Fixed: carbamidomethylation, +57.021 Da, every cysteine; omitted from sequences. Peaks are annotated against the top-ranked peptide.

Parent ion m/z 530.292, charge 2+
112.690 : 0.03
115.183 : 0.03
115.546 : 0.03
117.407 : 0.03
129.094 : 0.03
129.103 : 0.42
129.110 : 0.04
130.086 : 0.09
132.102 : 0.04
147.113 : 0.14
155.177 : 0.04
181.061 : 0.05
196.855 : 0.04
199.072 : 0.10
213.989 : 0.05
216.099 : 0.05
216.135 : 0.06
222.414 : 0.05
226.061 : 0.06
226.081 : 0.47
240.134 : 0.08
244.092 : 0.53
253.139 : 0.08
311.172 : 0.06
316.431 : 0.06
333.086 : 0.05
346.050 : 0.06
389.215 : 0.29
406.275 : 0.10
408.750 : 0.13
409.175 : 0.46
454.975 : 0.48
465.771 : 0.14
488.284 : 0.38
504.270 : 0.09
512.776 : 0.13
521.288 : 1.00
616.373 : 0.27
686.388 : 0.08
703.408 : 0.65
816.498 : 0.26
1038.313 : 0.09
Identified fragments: {"147.113": "y1 +K", "389.215": "y3 +NQ", "488.284": "y4 +V", "616.373": "y5 +K", "703.408": "y6 +S", "816.498": "y7 +L", "408.750": "y7^2", "465.771": "y8^2 +N", "244.092": "b2 +EN", "129.103": "y1-H2O", "130.086": "y1-NH3", "686.388": "y6-NH3", "226.081": "b2-H2O", "216.099": "a2", "521.288": "p-H2O^2", "216.135": "internal SK"}
Plausible peptides:
- ENLSKVNQK 0.99
Monoisotopic mass: 1058.5720 Da; Cleavages seen: 7 of 8; From protein: Coatomer subunit beta' (COPB2, P35606); Location: 775-783; Taxon: Homo sapiens; Precursor neutral mass: 1058.569 Da; Residues whose order the peaks leave open: N7-Q8

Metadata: Species: Homo sapiens. Digested with trypsin. Fragmented by HCD.